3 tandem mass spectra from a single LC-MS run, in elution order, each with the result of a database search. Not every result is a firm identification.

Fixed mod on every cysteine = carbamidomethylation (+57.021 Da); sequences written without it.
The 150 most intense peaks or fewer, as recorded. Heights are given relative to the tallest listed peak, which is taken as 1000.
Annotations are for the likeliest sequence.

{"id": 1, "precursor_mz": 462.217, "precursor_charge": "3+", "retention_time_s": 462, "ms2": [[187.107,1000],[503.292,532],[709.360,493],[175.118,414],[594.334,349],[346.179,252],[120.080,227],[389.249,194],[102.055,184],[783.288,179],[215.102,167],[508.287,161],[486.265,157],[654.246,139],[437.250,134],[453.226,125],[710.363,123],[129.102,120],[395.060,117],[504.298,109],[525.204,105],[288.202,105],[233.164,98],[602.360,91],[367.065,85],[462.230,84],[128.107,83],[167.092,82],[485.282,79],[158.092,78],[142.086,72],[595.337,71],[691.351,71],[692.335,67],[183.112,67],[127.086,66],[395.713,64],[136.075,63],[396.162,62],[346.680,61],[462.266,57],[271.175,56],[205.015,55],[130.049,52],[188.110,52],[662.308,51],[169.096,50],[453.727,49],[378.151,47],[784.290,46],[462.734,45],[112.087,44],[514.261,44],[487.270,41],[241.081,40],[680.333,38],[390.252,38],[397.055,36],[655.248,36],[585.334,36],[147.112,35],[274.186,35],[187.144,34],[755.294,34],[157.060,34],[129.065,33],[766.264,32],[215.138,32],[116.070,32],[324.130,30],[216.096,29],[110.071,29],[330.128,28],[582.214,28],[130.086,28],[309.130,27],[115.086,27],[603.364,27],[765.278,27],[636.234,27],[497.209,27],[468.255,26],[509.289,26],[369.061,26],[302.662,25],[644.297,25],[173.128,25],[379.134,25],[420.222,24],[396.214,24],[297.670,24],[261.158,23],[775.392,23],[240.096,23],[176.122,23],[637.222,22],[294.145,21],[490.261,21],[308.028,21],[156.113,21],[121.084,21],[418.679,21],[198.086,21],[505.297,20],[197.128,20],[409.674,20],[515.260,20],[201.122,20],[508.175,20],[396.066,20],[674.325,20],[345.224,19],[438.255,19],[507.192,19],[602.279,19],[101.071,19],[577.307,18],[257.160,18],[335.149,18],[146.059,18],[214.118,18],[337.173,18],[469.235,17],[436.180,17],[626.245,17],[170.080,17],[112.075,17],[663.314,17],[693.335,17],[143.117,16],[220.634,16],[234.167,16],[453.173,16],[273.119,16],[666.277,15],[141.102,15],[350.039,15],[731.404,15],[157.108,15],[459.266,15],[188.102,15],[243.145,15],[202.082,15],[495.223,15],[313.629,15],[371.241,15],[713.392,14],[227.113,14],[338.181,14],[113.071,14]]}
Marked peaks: [(175.118, "y1 +R"), (288.202, "y2 +L"), (389.249, "y3 +T"), (503.292, "y4 +N"), (602.360, "y5 +V"), (731.404, "y6 +E"), (396.162, "b3 +QNH(+15.99)"), (525.204, "b4 +E"), (654.246, "b5 +E"), (783.288, "b6 +E"), (157.108, "y1-H2O"), (158.092, "y1-NH3"), (271.175, "y2-NH3"), (371.241, "y3-H2O"), (485.282, "y4-H2O"), (486.265, "y4-NH3"), (243.145, "y4-H2O^2"), (585.334, "y5-NH3"), (713.392, "y6-H2O"), (378.151, "b3-H2O"), (379.134, "b3-NH3"), (507.192, "b4-H2O"), (508.175, "b4-NH3"), (636.234, "b5-H2O"), (637.222, "b5-NH3"), (765.278, "b6-H2O"), (766.264, "b6-NH3"), (101.071, "a1"), (497.209, "a4"), (755.294, "a6"), (102.055, "imm E"), (110.071, "imm H"), (112.087, "imm R-NH3"), (176.122, "y1+i"), (390.252, "y3+i"), (487.270, "y4-NH3+i"), (504.298, "y4+i"), (505.297, "y4+2i"), (603.364, "y5+i"), (655.248, "b5+i"), (784.290, "b6+i")]
Peptide: QNH(+15.99)EEEVNTLR
Reliability: likely

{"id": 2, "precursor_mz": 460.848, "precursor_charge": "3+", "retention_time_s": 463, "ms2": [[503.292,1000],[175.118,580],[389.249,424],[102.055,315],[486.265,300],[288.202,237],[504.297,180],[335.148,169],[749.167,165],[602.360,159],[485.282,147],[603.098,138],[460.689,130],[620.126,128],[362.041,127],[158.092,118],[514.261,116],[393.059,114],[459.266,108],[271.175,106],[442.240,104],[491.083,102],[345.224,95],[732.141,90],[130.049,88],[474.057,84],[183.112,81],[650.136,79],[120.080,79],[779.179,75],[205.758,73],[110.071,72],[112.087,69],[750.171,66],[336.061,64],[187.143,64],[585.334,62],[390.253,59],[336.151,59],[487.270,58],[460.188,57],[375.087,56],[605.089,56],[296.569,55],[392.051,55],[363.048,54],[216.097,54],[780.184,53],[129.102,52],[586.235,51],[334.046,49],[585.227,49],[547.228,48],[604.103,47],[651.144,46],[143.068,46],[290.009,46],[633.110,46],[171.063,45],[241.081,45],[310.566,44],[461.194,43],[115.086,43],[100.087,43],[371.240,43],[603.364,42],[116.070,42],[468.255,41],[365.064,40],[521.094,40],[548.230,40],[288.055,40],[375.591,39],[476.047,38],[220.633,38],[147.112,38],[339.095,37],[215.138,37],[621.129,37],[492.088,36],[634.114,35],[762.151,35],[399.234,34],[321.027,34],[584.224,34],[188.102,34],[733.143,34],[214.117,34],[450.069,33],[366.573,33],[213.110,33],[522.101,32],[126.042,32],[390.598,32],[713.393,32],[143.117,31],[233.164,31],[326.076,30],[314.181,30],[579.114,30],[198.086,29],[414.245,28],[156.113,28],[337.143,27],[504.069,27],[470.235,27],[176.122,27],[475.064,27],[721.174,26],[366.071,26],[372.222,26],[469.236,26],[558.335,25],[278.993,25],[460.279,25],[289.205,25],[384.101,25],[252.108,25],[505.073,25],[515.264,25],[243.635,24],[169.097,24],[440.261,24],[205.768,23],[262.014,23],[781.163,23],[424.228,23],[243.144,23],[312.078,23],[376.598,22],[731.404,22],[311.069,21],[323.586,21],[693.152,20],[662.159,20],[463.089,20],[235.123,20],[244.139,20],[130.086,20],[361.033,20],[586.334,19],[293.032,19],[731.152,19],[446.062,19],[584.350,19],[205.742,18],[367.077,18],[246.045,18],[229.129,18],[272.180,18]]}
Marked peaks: [(175.118, "y1 +R"), (288.202, "y2 +L"), (389.249, "y3 +T"), (503.292, "y4 +N"), (602.360, "y5 +V"), (731.404, "y6 +E"), (521.094, "b4"), (650.136, "b5 +E"), (779.179, "b6 +E"), (158.092, "y1-NH3"), (271.175, "y2-NH3"), (371.240, "y3-H2O"), (372.222, "y3-NH3"), (485.282, "y4-H2O"), (486.265, "y4-NH3"), (243.144, "y4-H2O^2"), (243.635, "y4-NH3^2"), (584.350, "y5-H2O"), (585.334, "y5-NH3"), (713.393, "y6-H2O"), (504.069, "b4-NH3"), (633.110, "b5-NH3"), (762.151, "b6-NH3"), (187.143, "int(TL-CO)"), (188.102, "int(NT-CO)"), (198.086, "int(NT-H2O)"), (214.117, "int(VN)"), (215.138, "int(TL)"), (216.097, "int(NT)"), (252.108, "int(NH)"), (102.055, "imm E"), (110.071, "imm H"), (112.087, "imm R-NH3"), (176.122, "y1+i"), (272.180, "y2-NH3+i"), (289.205, "y2+i"), (390.253, "y3+i"), (487.270, "y4-NH3+i"), (504.297, "y4+i"), (586.334, "y5-NH3+i"), (603.364, "y5+i"), (634.114, "b5-NH3+i"), (651.144, "b5+i"), (780.184, "b6+i")]
Peptide: SNHEEEVNTLR, carrying an iron(III) ion in place of three protons (+52.911 Da) at an undetermined site
Reliability: probable

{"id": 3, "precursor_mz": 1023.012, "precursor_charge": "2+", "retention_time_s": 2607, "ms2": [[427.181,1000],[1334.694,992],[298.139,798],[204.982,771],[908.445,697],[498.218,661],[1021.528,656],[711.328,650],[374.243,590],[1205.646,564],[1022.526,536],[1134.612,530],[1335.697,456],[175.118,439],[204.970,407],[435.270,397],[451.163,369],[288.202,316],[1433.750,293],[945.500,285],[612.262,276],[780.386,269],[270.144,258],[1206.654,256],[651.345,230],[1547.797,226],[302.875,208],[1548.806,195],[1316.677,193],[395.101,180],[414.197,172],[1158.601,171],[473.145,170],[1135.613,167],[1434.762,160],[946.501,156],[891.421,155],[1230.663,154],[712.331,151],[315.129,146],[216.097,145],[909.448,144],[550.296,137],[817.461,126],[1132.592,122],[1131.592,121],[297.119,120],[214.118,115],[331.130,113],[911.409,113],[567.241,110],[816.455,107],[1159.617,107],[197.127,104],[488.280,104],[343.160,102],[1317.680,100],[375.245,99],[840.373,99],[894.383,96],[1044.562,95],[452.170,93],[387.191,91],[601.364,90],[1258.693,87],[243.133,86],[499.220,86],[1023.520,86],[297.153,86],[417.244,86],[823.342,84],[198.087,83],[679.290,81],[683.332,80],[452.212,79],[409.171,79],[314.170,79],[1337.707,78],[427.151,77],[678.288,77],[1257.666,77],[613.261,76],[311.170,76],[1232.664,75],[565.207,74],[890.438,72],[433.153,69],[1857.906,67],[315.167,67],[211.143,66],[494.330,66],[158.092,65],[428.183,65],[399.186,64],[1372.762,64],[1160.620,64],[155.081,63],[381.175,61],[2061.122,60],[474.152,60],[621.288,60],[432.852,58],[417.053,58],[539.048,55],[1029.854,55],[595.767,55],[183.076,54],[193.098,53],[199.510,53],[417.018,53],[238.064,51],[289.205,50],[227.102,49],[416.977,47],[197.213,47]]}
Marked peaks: [(175.118, "y1 +R"), (288.202, "y2 +L"), (435.270, "y3 +F"), (550.296, "y4 +D"), (651.345, "y5 +T"), (780.386, "y6 +E"), (908.445, "y7 +Q"), (1134.612, "y9 +LI"), (1205.646, "y10 +A"), (1334.694, "y11 +E"), (1433.750, "y12 +V"), (1547.797, "y13 +N"), (298.139, "b3 +SD(-18.01)L"), (427.181, "b4 +E"), (498.218, "b5 +A"), (612.262, "b6 +N"), (711.328, "b7 +V"), (840.373, "b8 +E"), (911.409, "b9 +A"), (158.092, "y1-NH3"), (890.438, "y7-H2O"), (891.421, "y7-NH3"), (1316.677, "y11-H2O"), (409.171, "b4-H2O"), (823.342, "b8-NH3"), (894.383, "b9-NH3"), (270.144, "a3"), (399.186, "a4"), (683.332, "a7"), (214.118, "int(NV)"), (243.133, "int(LE)"), (297.119, "int(EAN-H2O)"), (314.170, "int(LEA)"), (315.129, "int(EAN)"), (343.160, "int(NVE)"), (414.197, "int(EANV)"), (289.205, "y2+i"), (428.183, "b4+i"), (499.220, "b5+i"), (613.261, "b6+i"), (712.331, "b7+i"), (909.448, "y7+i"), (1135.613, "y9+i"), (1206.654, "y10+i"), (1317.680, "y11-H2O+i"), (1335.697, "y11+i"), (1434.762, "y12+i"), (1548.806, "y13+i")]
Peptide: SD(-18.01)LEANVEALIQETDFLR
Reliability: possible
Other contenders: S(-18.01)DLEANVEALIQETDFLR [unlikely]
The doubt is over which residue is modified.

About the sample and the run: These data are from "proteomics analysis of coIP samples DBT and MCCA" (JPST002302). Species sampled: Mus musculus. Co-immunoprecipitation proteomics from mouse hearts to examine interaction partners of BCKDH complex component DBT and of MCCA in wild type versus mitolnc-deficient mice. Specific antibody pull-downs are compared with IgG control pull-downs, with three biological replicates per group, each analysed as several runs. Sample conditions: genotype: wild type; treatment: anti-MCCA antibody pull-down. Peptides were produced with trypsin as the protease. Instrument: Q Exactive, HCD.